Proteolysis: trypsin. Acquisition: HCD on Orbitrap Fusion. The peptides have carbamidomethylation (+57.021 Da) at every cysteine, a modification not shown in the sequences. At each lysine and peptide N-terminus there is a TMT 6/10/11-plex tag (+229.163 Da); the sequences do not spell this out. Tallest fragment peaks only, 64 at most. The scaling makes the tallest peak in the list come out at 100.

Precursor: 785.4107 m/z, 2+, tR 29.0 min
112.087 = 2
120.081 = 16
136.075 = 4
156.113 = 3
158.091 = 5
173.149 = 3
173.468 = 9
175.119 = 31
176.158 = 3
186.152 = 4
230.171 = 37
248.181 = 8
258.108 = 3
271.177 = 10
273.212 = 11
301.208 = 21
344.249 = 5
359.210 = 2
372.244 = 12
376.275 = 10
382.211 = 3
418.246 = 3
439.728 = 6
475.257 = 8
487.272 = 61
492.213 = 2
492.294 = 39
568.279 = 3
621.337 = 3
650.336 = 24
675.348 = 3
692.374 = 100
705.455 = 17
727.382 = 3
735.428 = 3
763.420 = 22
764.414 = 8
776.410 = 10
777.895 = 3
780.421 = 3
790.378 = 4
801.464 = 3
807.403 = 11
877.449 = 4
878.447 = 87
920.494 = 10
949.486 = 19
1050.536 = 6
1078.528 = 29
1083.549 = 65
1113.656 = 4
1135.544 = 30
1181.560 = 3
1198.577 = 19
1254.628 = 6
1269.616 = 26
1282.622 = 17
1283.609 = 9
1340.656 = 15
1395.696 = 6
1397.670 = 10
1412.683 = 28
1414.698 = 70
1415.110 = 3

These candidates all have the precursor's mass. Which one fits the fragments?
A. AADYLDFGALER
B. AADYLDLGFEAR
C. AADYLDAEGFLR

Option C. Matched b and y ions by option: 14 for A, 14 for B and 20 for C.

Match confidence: 0.99
Ion assignments: 112.087 -> imm. R-NH3; 120.081 -> imm. F; 136.075 -> imm. Y; 158.091 -> y1-NH3; 175.119 -> y1; 230.171 -> tag ion; 258.108 -> int AEG; 271.177 -> y2-NH3; 273.212 -> a1; 301.208 -> b1; 344.249 -> a2; 372.244 -> b2; 418.246 -> y3-NH3; 487.272 -> b3; 492.294 -> y4; 621.337 -> y5; 650.336 -> b4; 675.348 -> y6-NH3; 692.374 -> y6; 735.428 -> a5; 763.420 -> b5; 776.410 -> precursor-H2O²⁺; 790.378 -> y7-NH3; 807.403 -> y7; 878.447 -> b6; 920.494 -> y8; 949.486 -> b7; 1050.536 -> a8; 1078.528 -> b8; 1083.549 -> y9; 1135.544 -> b9; 1181.560 -> y10-NH3; 1198.577 -> y10; 1254.628 -> a10; 1269.616 -> y11; 1282.622 -> b10; 1395.696 -> b11